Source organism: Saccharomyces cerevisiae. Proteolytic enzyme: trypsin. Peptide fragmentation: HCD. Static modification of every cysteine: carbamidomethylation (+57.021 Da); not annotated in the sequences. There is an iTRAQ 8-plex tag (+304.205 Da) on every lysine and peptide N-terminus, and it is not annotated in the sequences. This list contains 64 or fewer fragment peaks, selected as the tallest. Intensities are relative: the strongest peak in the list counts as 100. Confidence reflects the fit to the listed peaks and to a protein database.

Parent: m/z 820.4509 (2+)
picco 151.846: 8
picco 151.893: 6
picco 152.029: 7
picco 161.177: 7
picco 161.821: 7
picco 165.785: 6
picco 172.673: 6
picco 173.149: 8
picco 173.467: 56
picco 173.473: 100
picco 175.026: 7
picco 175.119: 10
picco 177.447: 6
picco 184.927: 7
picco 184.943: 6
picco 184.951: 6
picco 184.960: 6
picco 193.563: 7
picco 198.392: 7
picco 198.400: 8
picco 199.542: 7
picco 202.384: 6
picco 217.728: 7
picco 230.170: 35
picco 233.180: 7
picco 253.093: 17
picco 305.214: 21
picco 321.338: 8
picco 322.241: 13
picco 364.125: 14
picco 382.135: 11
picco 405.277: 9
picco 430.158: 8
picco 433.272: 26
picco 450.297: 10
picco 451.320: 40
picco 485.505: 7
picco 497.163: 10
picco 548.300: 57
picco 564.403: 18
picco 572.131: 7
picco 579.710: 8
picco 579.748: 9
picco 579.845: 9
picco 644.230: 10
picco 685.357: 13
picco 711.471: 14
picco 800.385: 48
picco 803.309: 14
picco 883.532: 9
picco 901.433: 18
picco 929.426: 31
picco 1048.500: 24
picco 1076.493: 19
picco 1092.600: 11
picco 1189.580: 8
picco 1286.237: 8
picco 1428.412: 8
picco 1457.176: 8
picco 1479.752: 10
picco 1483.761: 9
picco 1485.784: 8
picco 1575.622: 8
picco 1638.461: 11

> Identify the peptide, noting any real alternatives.
QDHDEFLK (99%)

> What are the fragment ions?
305.214 is intact tag, 364.125 is int(HDE-H2O), 382.135 is int(HDE), 405.277 is a1, 433.272 is b1, 451.320 is y1, 497.163 is int(DHDE), 548.300 is b2, 564.403 is y2, 685.357 is b3, 711.471 is y3, 800.385 is b4, 901.433 is a5, 929.426 is b5, 1048.500 is a6, 1076.493 is b6, 1092.600 is y6, 1189.580 is b7